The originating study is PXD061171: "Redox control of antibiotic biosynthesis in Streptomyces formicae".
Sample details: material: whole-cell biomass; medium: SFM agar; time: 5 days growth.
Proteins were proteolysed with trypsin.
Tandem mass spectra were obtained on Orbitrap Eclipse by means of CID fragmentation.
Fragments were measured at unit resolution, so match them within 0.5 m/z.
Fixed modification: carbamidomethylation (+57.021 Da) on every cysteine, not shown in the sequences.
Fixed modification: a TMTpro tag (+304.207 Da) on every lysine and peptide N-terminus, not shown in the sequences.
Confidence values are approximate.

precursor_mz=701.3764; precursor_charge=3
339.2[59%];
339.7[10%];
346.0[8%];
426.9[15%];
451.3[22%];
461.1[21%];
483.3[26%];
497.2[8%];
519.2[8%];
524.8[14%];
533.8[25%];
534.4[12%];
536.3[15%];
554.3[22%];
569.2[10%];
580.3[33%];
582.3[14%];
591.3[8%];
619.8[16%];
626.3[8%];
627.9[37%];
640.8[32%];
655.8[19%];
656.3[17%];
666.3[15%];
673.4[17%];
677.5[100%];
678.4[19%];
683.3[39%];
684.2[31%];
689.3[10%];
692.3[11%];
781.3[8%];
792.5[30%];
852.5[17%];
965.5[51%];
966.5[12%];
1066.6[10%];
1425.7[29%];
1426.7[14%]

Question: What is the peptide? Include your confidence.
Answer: AYIEALTDEDPEK - 0.99

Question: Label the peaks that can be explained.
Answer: 339.2 (y3^2+), 426.9 (b5^2+), 451.3 (y1), 483.3 (b6^2+), 519.2 (y6^2+), 524.8 (b7-18^2+), 533.8 (b7^2+), 569.2 (y7^2+), 580.3 (y2), 582.3 (b8-18^2+), 591.3 (b8^2+), 626.3 (y8^2+), 655.8 (b9^2+), 677.5 (y3), 678.4 (y3 M+1), 781.3 (b4), 792.5 (y4), 852.5 (b5), 965.5 (b6), 966.5 (b6 M+1), 1066.6 (b7), 1425.7 (b10), 1426.7 (b10 M+1)

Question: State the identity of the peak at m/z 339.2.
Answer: m/z 339.2, ion y3^2+, the last 3 residues (PEK), charge 2+.

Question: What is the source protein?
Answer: LmbE family protein (KY5_0793c, A0A291Q247), residues 210 to 222.